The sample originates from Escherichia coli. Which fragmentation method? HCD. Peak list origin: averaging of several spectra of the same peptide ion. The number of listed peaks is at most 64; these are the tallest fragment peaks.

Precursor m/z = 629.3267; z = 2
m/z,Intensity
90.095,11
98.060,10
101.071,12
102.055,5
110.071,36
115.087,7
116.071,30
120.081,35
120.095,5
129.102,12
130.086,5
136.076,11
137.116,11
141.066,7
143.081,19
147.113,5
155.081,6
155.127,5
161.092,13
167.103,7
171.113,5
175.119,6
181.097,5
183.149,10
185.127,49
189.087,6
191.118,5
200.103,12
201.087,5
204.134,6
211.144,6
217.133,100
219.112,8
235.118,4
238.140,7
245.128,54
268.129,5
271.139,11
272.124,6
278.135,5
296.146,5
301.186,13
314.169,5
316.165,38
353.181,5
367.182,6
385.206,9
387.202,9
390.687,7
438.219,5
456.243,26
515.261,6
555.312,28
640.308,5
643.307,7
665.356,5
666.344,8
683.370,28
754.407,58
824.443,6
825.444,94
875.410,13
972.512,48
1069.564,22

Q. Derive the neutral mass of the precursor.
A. (m/z − 1.00728) × 2 = 1256.639 Da.

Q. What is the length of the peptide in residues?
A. Length: 12 residues.

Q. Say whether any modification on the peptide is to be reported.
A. Yes. On the peptide: a heavy SILAC label on R12.

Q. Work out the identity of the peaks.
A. 101.071 imm Q; 102.055 imm E; 115.087 int. AA-CO; 120.081 imm F; 143.081 int. AA; 161.092 a_2; 171.113 int. VA; 185.127 y_1; 189.087 b_2; 191.118 int. FA-CO; 200.103 int. AQ; 201.087 int. AE; 217.133 int. PF-CO; 219.112 int. FA; 245.128 int. PF; 268.129 b_3-H2O; 271.139 int. AAQ; 272.124 int. AAE; 314.169 y_2; 316.165 int. PFA; 385.206 y_3; 387.202 int. PFAA; 456.243 y_4; 515.261 int. PFAAQ; 555.312 y_5; 665.356 y_6-H2O; 666.344 y_6-NH3; 683.370 y_6; 754.407 y_7; 825.444 y_8; 972.512 y_9; 1069.564 y_10

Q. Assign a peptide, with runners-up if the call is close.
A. STPFAAQVAAER(+10)
Conf.: secure

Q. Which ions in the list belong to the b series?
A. b2.

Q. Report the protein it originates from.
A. Small ribosomal subunit protein uS11 (rpsK, P0A7R9), residues 58 to 69.